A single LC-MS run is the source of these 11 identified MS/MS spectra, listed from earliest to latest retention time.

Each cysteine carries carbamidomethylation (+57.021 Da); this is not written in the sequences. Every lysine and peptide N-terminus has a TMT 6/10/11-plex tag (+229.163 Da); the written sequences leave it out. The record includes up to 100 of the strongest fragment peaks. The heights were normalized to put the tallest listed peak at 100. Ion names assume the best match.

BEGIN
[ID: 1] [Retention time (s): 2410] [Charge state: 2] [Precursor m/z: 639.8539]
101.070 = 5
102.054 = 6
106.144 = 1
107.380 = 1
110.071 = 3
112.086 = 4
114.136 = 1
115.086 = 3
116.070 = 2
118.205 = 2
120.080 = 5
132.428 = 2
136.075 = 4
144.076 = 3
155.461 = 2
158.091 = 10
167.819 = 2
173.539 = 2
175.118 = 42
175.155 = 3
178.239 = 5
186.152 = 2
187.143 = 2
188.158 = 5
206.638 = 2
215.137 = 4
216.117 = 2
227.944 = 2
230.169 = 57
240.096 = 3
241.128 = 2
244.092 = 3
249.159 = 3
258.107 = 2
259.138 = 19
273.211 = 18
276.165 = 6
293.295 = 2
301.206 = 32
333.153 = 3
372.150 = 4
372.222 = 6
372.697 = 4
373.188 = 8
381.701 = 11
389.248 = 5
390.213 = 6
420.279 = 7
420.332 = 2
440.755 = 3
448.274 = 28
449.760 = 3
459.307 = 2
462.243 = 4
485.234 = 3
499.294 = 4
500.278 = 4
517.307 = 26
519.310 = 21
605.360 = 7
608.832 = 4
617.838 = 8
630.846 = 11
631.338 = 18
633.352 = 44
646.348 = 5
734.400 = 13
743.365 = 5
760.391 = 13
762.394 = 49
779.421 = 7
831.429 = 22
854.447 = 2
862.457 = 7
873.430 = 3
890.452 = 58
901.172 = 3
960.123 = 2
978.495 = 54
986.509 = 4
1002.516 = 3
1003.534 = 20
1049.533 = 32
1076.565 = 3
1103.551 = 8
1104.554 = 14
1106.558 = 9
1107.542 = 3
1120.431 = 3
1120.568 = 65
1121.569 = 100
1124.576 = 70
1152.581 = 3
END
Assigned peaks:
m/z 101.070: Imm-Q
m/z 102.054: Imm-E
m/z 112.086: Imm-R-NH3
m/z 120.080: Imm-F
m/z 158.091: y1-NH3
m/z 175.118: y1
m/z 187.143: int. LT-CO
m/z 215.137: int. LT
m/z 230.169: cleaved tag
m/z 240.096: int. EQ-H2O
m/z 244.092: int. NE
m/z 258.107: int. EQ
m/z 259.138: y2-NH3
m/z 273.211: a1
m/z 276.165: y2
m/z 301.206: b1
m/z 333.153: int. FAN
m/z 372.150: int. NEQ
m/z 372.222: y3-NH3
m/z 389.248: y3
m/z 420.279: a2
m/z 448.274: b2
m/z 485.234: int. NEQL
m/z 499.294: y4-H2O
m/z 500.278: y4-NH3
m/z 517.307: y4
m/z 519.310: b3
m/z 605.360: a4
m/z 630.846: parent-H2O^2
m/z 631.338: parent-NH3^2
m/z 633.352: b4
m/z 646.348: y5
m/z 734.400: a5
m/z 743.365: y6-NH3
m/z 760.391: y6
m/z 762.394: b5
m/z 831.429: y7
m/z 862.457: a6
m/z 873.430: b6-NH3
m/z 890.452: b6
m/z 978.495: y8
m/z 986.509: b7-NH3
m/z 1003.534: b7
Likeliest peptide: AFANEQLTR (99%)
Calculated monoisotopic mass: 1277.6931 Da
Error: +0.1 ppm
Species: Felis catus

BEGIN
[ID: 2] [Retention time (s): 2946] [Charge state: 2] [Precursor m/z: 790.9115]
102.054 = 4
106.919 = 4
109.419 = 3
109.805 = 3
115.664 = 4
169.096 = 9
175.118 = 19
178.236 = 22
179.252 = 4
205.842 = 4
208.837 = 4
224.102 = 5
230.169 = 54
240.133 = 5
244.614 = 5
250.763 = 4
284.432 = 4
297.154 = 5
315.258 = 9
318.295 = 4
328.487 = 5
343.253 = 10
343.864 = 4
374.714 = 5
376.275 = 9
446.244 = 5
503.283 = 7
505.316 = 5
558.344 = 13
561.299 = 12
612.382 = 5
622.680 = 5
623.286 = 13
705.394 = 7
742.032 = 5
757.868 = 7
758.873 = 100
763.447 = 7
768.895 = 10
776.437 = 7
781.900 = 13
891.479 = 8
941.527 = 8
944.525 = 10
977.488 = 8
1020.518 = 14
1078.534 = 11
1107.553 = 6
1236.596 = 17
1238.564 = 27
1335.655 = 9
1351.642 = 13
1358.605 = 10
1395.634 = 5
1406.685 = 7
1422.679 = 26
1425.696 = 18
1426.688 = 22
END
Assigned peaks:
m/z 102.054: Imm-E
m/z 175.118: y1
m/z 230.169: cleaved tag
m/z 315.258: a1
m/z 343.253: b1
m/z 503.283: b2
m/z 561.299: y5
m/z 781.900: parent-H2O^2
m/z 891.479: b6
m/z 977.488: y9
m/z 1020.518: b7
m/z 1078.534: y10
m/z 1107.553: b8
m/z 1236.596: b9
m/z 1238.564: y11
m/z 1335.655: b10
Likeliest peptide: LCTSVTESEVAR (99%)
Calculated monoisotopic mass: 1579.8079 Da
Error: +0.4 ppm
Species: Felis catus

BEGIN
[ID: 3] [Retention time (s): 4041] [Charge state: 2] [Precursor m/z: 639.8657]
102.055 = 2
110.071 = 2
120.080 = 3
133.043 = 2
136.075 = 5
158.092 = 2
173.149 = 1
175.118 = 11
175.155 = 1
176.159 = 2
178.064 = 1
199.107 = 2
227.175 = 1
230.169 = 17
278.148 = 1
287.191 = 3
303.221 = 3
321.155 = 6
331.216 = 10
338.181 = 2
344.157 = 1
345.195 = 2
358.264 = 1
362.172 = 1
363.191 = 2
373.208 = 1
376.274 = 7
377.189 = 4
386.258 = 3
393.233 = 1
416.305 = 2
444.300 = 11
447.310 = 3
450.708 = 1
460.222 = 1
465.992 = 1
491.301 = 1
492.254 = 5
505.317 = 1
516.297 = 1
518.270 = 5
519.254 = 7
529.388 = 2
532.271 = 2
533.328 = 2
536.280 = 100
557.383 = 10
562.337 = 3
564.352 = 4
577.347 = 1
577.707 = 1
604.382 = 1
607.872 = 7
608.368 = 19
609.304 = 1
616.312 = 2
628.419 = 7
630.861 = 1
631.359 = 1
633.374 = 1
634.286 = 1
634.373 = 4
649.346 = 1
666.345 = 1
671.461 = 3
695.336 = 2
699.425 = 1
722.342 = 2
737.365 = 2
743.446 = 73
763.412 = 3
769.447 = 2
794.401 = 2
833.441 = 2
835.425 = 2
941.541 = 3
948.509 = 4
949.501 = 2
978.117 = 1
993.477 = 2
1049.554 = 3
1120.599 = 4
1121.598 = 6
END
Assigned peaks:
m/z 136.075: Imm-Y
m/z 158.092: y1-NH3
m/z 175.118: y1
m/z 199.107: int. PT
m/z 227.175: int. LL
m/z 230.169: cleaved tag
m/z 303.221: a1
m/z 321.155: y2-NH3
m/z 331.216: b1
m/z 338.181: y2
m/z 416.305: a2
m/z 444.300: b2
m/z 518.270: y4-H2O
m/z 519.254: y4-NH3
m/z 529.388: a3
m/z 536.280: y4
m/z 557.383: b3
m/z 628.419: b4
m/z 630.861: parent-H2O^2
m/z 631.359: parent-H2O^2 isotope
m/z 634.286: y5-NH3
m/z 722.342: y6
m/z 743.446: b5
m/z 835.425: y7
m/z 941.541: b7
m/z 948.509: y8
Likeliest peptide: TLLADPTYR (99%)
Calculated monoisotopic mass: 1277.7182 Da
Error: -1.1 ppm
Species: Felis catus

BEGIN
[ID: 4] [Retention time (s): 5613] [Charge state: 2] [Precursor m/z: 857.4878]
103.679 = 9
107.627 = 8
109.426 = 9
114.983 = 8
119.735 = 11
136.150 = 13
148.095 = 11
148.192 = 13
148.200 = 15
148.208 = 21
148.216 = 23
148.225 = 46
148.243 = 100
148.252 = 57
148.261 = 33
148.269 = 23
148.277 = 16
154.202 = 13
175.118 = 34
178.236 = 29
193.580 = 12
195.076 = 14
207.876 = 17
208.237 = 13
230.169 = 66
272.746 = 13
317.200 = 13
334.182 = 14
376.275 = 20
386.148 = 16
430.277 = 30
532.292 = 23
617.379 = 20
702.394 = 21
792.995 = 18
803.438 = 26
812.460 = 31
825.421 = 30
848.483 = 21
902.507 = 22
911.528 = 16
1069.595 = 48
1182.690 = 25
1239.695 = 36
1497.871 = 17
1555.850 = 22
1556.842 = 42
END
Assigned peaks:
m/z 175.118: y1
m/z 230.169: cleaved tag
m/z 317.200: b1
m/z 430.277: y4
m/z 532.292: b4
m/z 702.394: b6
m/z 803.438: b7
m/z 812.460: y8
m/z 848.483: parent-H2O^2
m/z 902.507: b8
m/z 911.528: y9
m/z 1069.595: y11
m/z 1182.690: y12
m/z 1239.695: y13
Likeliest peptide: SSAGLGTVGPVEAAIR (99%)
Calculated monoisotopic mass: 1712.9624 Da
Error: -0.8 ppm
Species: Felis catus

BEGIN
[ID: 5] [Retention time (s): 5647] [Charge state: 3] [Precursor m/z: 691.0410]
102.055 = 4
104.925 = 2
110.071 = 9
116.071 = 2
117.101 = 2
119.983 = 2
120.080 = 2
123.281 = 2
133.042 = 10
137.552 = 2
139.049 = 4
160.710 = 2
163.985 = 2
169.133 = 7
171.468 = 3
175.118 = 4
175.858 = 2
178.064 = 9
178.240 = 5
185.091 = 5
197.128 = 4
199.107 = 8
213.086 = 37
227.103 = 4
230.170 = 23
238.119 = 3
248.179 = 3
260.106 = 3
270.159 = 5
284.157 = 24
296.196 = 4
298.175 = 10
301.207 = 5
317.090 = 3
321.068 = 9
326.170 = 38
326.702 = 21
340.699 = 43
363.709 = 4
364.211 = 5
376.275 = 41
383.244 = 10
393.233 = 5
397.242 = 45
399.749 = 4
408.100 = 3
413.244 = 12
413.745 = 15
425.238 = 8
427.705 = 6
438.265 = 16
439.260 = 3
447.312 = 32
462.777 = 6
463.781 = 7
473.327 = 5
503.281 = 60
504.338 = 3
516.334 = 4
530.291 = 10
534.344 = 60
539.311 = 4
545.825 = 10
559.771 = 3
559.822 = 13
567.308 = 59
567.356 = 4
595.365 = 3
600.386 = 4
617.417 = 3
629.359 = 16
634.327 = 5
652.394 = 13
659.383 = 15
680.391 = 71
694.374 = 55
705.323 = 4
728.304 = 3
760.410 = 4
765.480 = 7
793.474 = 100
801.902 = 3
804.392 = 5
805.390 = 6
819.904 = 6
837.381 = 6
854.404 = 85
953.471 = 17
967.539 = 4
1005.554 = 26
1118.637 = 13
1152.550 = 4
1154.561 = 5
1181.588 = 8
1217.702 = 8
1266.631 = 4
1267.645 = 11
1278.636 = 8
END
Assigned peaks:
m/z 102.055: Imm-E
m/z 110.071: Imm-H
m/z 133.042: Imm-C(cam)
m/z 185.091: int. PD-CO
m/z 213.086: int. PD
m/z 230.170: cleaved tag
m/z 260.106: int. VC
m/z 284.157: b3^2
m/z 301.207: b1
m/z 321.068: int. CC
m/z 326.170: int. LPD
m/z 340.699: b4^2
m/z 376.275: y1
m/z 397.242: b5^2
m/z 408.100: int. CCS
m/z 425.238: int. PDLV
m/z 427.705: y5^2
m/z 438.265: b2
m/z 447.312: y2
m/z 503.281: b7^2
m/z 516.334: y3-H2O
m/z 534.344: y3
m/z 539.311: a3
m/z 559.822: b8^2
m/z 567.308: b3
m/z 652.394: a4
m/z 680.391: b4
m/z 694.374: y4
m/z 765.480: a5
m/z 793.474: b5
m/z 837.381: y5-NH3
m/z 854.404: y5
m/z 953.471: y6
m/z 1005.554: b7
m/z 1118.637: b8
m/z 1181.588: y8
m/z 1217.702: b9
m/z 1278.636: y9
Likeliest peptide: AHEILPDLVCCSAK (99%)
Calculated monoisotopic mass: 2070.1008 Da
Error: +0.2 ppm
Species: Felis catus

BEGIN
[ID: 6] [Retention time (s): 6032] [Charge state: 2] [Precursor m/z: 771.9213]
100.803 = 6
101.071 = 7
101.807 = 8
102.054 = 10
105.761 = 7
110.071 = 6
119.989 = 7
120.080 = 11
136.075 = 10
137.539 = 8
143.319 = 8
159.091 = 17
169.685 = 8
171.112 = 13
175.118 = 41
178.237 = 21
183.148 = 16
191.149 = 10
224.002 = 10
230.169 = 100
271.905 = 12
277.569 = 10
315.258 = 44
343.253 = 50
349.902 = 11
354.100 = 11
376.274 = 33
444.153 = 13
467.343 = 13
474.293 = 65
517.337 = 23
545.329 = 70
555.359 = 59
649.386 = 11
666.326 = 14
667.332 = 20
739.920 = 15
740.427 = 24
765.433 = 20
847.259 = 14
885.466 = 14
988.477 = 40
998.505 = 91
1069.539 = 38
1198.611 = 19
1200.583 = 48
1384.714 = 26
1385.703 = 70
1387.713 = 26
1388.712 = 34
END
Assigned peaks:
m/z 102.054: Imm-E
m/z 171.112: int. AV
m/z 175.118: y1
m/z 230.169: cleaved tag
m/z 315.258: a1
m/z 343.253: b1
m/z 444.153: int. PGCE
m/z 474.293: b2
m/z 517.337: a3
m/z 545.329: b3
m/z 555.359: y5
m/z 988.477: b7
m/z 998.505: y9
m/z 1069.539: y10
m/z 1198.611: b9
m/z 1200.583: y11
Likeliest peptide: LMAPGCEPLAVR (99%)
Calculated monoisotopic mass: 1541.8261 Da
Error: +1.3 ppm
Species: Felis catus

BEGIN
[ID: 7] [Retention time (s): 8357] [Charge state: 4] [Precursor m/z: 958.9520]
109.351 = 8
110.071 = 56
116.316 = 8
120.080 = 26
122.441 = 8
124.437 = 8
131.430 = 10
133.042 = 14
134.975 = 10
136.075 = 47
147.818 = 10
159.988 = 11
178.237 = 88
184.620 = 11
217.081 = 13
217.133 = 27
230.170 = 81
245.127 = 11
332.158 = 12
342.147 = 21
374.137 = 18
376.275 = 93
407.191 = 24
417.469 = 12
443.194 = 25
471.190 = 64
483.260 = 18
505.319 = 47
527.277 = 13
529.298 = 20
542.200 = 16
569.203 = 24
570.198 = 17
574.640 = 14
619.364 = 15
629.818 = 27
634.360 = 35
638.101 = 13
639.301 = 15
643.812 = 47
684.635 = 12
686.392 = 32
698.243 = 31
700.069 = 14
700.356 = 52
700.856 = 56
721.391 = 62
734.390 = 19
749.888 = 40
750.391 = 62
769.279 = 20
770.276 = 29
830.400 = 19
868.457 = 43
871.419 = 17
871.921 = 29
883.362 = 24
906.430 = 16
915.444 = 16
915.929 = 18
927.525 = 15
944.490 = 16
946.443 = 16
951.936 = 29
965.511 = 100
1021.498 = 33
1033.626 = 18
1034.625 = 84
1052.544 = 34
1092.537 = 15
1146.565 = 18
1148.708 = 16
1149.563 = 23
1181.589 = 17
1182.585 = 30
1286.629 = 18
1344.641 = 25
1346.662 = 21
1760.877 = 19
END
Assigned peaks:
m/z 110.071: Imm-H
m/z 120.080: Imm-F
m/z 133.042: Imm-C(cam)
m/z 136.075: Imm-Y
m/z 217.081: int. ES
m/z 217.133: int. PF-CO
m/z 230.170: cleaved tag
m/z 245.127: int. PF
m/z 332.158: int. SPF
m/z 342.147: int. PPM(ox)
m/z 374.137: int. PM(ox)E
m/z 376.275: y1
m/z 471.190: int. PPM(ox)E
m/z 483.260: y6^2
m/z 505.319: y2
m/z 634.360: y3
m/z 643.812: b9^2
m/z 686.392: b4
m/z 700.356: b10^2
m/z 700.856: b10^2 isotope
m/z 721.391: y4
m/z 749.888: b11^2
m/z 750.391: b11^2 isotope
m/z 868.457: y5
m/z 871.419: b13-H2O^2
m/z 871.921: b13-NH3^2
m/z 951.936: b14-NH3^2
m/z 965.511: y6
m/z 1021.498: b7
m/z 1052.544: y7
m/z 1149.563: b8
m/z 1181.589: y8
m/z 1286.629: b9
m/z 1344.641: y9
Likeliest peptide: IDDIYGDQHLVCTCPPM(ox)EVYESPFSEEK (99%)
Calculated monoisotopic mass: 3831.7724 Da
Error: +1.7 ppm
Species: Felis catus

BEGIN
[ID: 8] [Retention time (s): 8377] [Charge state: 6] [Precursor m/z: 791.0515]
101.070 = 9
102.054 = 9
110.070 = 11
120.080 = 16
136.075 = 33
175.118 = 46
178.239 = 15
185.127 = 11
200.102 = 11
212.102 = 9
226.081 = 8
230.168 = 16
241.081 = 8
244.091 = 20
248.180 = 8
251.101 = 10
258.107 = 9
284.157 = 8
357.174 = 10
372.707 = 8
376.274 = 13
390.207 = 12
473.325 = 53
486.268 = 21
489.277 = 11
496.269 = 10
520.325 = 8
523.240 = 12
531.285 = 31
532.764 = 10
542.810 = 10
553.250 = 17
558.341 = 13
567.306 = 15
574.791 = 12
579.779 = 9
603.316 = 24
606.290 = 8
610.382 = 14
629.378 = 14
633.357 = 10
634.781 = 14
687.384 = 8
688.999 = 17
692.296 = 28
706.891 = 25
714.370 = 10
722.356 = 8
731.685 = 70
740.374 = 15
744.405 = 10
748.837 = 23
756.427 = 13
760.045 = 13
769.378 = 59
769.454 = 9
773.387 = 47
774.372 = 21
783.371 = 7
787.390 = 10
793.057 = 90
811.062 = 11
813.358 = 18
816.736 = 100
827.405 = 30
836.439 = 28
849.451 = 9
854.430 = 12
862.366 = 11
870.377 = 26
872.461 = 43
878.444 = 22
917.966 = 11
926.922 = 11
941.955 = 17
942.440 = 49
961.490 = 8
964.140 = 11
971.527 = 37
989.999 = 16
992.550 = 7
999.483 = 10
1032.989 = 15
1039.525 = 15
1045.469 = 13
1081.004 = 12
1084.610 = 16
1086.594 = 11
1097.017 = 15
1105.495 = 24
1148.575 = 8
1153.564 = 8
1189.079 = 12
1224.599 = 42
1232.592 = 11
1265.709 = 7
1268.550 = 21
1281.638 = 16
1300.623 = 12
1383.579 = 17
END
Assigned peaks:
m/z 101.070: Imm-Q
m/z 102.054: Imm-E
m/z 110.070: Imm-H
m/z 120.080: Imm-F
m/z 136.075: Imm-Y
m/z 175.118: y1
m/z 185.127: int. LA
m/z 200.102: int. AQ
m/z 230.168: cleaved tag
m/z 244.091: int. QD
m/z 258.107: int. EQ
m/z 284.157: b3^2
m/z 357.174: int. VEQ
m/z 390.207: y3
m/z 489.277: y4
m/z 496.269: b2
m/z 523.240: b7^2
m/z 553.250: y9^2
m/z 567.306: b3
m/z 579.779: b8^2
m/z 603.316: y5
m/z 606.290: b9-H2O^2
m/z 634.781: y10^2
m/z 688.999: b16^3
m/z 692.296: y11^2
m/z 714.370: b4
m/z 722.356: y6-H2O
m/z 731.685: b17^3
m/z 740.374: y6
m/z 748.837: y12^2
m/z 769.378: b18^3
m/z 774.372: b12-H2O^2
m/z 783.371: b12^2
m/z 793.057: b19^3
m/z 813.358: y13^2
m/z 816.736: b20^3
m/z 827.405: y7
m/z 854.430: b21^3
m/z 870.377: y14^2
m/z 926.922: y15^2
m/z 942.440: y8
m/z 1032.989: b16^2
m/z 1039.525: b26^3
m/z 1045.469: b7
m/z 1097.017: b17^2
m/z 1105.495: y9
m/z 1153.564: b18^2
m/z 1189.079: b19^2
m/z 1224.599: b20^2
m/z 1268.550: y10
m/z 1300.623: b10
m/z 1383.579: y11
Likeliest peptide: HEAFESDLAAHQDRVEQIAAIAQELNELDYYDSHNVNTR (99%)
Calculated monoisotopic mass: 4740.2643 Da
Error: +0.2 ppm
Species: Felis catus

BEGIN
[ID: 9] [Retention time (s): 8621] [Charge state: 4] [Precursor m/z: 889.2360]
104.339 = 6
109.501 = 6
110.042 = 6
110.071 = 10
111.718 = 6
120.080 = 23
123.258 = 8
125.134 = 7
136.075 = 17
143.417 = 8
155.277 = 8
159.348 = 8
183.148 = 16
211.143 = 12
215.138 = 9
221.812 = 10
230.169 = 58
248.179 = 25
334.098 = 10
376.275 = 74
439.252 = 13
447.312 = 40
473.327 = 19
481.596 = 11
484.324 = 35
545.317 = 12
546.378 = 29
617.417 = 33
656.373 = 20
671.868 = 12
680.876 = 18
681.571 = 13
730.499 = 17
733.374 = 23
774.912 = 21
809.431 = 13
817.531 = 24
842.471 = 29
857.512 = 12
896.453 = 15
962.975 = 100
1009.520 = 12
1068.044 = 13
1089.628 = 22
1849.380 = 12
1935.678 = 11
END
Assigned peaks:
m/z 120.080: Imm-F
m/z 183.148: int. PI-CO
m/z 211.143: int. PI
m/z 230.169: cleaved tag
m/z 376.275: y1
m/z 439.252: int. DPIL
m/z 447.312: y2
m/z 545.317: b6^2
m/z 546.378: y3
m/z 617.417: y4
m/z 671.868: b9-H2O^2
m/z 680.876: b9^2
m/z 730.499: y5
m/z 774.912: b11^2
m/z 809.431: b12-H2O^2
m/z 817.531: y6
m/z 896.453: b14-H2O^2
m/z 962.975: b15^2
m/z 1068.044: b17^2
m/z 1089.628: b6
Likeliest peptide: KQDSTAPSSTSSSSDPILDFNISLAVAK (90%)
Calculated monoisotopic mass: 3552.9132 Da
Error: +0.5 ppm
Species: Felis catus

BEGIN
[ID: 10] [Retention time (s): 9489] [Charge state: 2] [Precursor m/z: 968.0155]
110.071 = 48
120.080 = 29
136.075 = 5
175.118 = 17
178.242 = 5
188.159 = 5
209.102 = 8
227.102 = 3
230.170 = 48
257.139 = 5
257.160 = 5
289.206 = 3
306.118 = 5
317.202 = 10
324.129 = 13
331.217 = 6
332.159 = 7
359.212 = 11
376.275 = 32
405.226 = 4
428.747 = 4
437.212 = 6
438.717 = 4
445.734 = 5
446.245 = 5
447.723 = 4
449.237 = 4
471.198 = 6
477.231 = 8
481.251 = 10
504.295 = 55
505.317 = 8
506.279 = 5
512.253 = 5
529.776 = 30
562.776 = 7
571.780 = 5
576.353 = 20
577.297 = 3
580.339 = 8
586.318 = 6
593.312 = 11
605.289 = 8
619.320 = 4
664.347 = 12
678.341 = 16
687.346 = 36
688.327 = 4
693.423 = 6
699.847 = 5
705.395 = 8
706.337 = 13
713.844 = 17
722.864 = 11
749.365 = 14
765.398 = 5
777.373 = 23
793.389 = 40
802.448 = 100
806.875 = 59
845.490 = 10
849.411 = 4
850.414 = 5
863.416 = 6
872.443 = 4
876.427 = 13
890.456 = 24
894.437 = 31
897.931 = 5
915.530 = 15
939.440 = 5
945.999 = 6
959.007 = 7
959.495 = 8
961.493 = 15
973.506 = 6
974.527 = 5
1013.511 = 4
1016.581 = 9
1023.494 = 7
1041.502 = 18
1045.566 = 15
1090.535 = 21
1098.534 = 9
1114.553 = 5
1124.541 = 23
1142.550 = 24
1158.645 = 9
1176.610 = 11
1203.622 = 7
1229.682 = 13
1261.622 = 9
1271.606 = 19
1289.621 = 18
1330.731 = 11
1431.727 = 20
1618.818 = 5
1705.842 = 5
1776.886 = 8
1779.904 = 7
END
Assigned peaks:
m/z 175.118: y1
m/z 230.170: cleaved tag
m/z 257.160: y2-NH3
m/z 289.206: a1
m/z 317.202: b1
m/z 405.226: y3
m/z 449.237: a2
m/z 477.231: b2
m/z 504.295: y4
m/z 577.297: a3
m/z 605.289: b3
m/z 619.320: y5
m/z 678.341: a4
m/z 688.327: b4-H2O
m/z 706.337: b4
m/z 777.373: b5
m/z 845.490: y7
m/z 872.443: b6-H2O
m/z 890.456: b6
m/z 959.007: parent-H2O^2
m/z 959.495: parent-NH3^2
m/z 961.493: b7
m/z 974.527: y8
m/z 1045.566: y9
m/z 1090.535: b8
m/z 1158.645: y10
m/z 1203.622: b9
m/z 1229.682: y11
m/z 1330.731: y12
m/z 1431.727: b11
m/z 1618.818: y14
Likeliest peptide: SCQTALAEILDVMVR (99%)
Calculated monoisotopic mass: 1934.0168 Da
Error: -0.2 ppm
Species: Felis catus

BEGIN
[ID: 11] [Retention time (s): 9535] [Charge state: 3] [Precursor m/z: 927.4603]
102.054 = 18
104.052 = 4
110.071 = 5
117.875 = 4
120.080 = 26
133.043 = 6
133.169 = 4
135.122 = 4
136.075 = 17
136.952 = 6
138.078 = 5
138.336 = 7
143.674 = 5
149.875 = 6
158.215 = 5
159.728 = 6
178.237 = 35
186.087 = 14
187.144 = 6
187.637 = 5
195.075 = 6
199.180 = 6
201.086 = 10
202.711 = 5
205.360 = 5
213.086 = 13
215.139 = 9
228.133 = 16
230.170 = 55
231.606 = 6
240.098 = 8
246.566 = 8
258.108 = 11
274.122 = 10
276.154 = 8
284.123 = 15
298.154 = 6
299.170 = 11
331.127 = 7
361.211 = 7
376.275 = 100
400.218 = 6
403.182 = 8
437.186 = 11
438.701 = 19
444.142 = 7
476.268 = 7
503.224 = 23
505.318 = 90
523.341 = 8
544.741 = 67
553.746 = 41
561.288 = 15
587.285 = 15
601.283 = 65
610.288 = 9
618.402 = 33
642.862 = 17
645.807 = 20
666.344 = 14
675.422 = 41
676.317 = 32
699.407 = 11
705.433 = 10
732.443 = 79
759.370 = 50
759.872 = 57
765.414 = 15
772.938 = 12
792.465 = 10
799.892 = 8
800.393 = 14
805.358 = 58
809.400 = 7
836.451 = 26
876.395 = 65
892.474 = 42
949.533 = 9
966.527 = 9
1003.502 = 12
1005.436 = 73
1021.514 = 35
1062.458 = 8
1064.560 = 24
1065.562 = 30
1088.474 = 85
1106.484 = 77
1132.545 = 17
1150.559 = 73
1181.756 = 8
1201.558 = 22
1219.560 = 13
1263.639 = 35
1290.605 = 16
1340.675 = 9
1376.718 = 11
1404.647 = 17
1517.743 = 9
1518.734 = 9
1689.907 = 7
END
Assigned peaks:
m/z 102.054: Imm-E
m/z 104.052: Imm-M
m/z 133.043: Imm-C(cam)
m/z 186.087: int. AN
m/z 187.144: int. TI-CO
m/z 201.086: int. AE
m/z 215.139: int. TI
m/z 228.133: int. NL
m/z 230.170: cleaved tag
m/z 299.170: int. IAN
m/z 361.211: b1
m/z 376.275: y1
m/z 400.218: int. TIAN
m/z 505.318: y2
m/z 561.288: b3
m/z 618.402: y3
m/z 675.422: y4
m/z 676.317: b4
m/z 732.443: y5
m/z 805.358: b5
m/z 876.395: b6
m/z 892.474: y6
m/z 1003.502: y7-H2O
m/z 1005.436: b7
m/z 1021.514: y7
m/z 1088.474: b8-H2O
m/z 1106.484: b8
m/z 1132.545: y8-H2O
m/z 1150.559: y8
m/z 1201.558: b9-H2O
m/z 1219.560: b9
m/z 1263.639: y9
m/z 1290.605: b10
m/z 1376.718: y10
m/z 1404.647: b11
m/z 1517.743: b12
m/z 1518.734: b12 isotope
Likeliest peptide: MAEDEAETIANLIEECGGLEK (99%)
Calculated monoisotopic mass: 2779.3662 Da
Error: -2.5 ppm
Species: Felis catus

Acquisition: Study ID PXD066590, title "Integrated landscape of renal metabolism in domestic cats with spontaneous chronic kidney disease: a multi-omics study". Biological source: Felis catus. Conditions of this sample: material: kidney cortex. Proteolysis was carried out with trypsin. Instrument for these spectra: Orbitrap Fusion Lumos.